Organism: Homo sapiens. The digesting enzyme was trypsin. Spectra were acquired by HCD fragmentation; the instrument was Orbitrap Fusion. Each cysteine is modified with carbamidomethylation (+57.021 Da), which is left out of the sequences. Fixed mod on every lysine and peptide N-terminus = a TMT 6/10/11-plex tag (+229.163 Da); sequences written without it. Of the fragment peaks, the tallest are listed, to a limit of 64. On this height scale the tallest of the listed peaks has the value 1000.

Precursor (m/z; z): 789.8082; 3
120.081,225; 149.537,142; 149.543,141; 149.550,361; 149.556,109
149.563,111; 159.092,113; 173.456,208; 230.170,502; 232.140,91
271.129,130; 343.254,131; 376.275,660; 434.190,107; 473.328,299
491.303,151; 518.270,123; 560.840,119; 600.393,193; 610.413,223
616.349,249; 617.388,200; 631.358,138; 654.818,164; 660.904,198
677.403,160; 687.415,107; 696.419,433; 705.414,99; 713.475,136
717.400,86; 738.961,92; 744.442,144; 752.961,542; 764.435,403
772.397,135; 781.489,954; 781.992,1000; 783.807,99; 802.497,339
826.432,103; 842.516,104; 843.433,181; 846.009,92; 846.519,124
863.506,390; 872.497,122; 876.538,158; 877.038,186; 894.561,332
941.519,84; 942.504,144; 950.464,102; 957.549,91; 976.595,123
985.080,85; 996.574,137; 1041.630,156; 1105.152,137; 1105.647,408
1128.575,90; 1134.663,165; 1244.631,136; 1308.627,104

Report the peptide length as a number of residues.
A total of 16 residues.

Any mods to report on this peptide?
No.

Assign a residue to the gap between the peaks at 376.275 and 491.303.
Gap 115.028: aspartate (D), residue mass 115.027.

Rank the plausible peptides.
{"AVTDKFLSAIVSSVDK": "very strong"}

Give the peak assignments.
120.081 = imm F | 230.170 = cleaved tag | 376.275 = y1 | 473.328 = a3 | 491.303 = y2 | 560.840 = b6 2+ | 616.349 = b4 | 617.388 = b7 2+ | 660.904 = b8 2+ | 677.403 = y4 | 687.415 = b9-H2O 2+ | 696.419 = b9 2+ | 744.442 = b10-NH3 2+ | 752.961 = b10 2+ | 764.435 = y5 | 783.807 = parent-H2O 3+ | 802.497 = b11 2+ | 846.009 = b12 2+ | 863.506 = y6 | 876.538 = y12 2+ | 877.038 = y12 2+ 13C | 976.595 = y7 | 996.574 = b15 2+ | 1134.663 = y9

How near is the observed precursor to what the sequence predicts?
Calculation gives m/z 789.8083, hence an error of -0.1 ppm.

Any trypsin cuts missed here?
Number missed: 1, directly after K5.